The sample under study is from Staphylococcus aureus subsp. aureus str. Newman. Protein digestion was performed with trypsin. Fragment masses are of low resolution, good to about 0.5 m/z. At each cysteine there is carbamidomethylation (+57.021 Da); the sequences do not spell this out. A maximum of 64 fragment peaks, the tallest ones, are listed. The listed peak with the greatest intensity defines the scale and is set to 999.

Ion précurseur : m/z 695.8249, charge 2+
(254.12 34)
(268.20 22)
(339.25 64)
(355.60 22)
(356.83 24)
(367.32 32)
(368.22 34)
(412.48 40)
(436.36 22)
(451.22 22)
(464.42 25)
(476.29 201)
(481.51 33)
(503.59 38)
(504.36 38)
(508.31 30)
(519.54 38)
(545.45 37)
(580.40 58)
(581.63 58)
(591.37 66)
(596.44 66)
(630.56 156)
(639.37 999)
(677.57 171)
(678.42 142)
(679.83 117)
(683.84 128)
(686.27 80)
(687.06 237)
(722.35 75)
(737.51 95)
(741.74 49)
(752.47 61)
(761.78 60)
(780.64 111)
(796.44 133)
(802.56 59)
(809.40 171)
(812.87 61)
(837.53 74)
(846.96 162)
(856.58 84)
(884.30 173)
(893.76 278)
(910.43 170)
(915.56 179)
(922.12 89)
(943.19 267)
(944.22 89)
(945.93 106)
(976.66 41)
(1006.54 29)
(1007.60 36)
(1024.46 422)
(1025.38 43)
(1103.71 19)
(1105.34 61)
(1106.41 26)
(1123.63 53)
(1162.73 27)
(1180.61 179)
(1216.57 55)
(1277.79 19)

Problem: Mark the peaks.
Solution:
m/z 268.20: b3
m/z 339.25: a4
m/z 367.32: b4
m/z 464.42: b5-17
m/z 476.29: y3
m/z 591.37: y4
m/z 630.56: y11-18^2
m/z 639.37: y11^2
m/z 687.06: parent-18^2
m/z 722.35: y5
m/z 809.40: y6
m/z 910.43: y7
m/z 915.56: b9
m/z 1006.54: y8-18
m/z 1024.46: y8
m/z 1025.38: y8 M+1
m/z 1123.63: y9
m/z 1180.61: y10
m/z 1216.57: b11

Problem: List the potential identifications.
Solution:
- LPGVNTSMDWDR [0.95]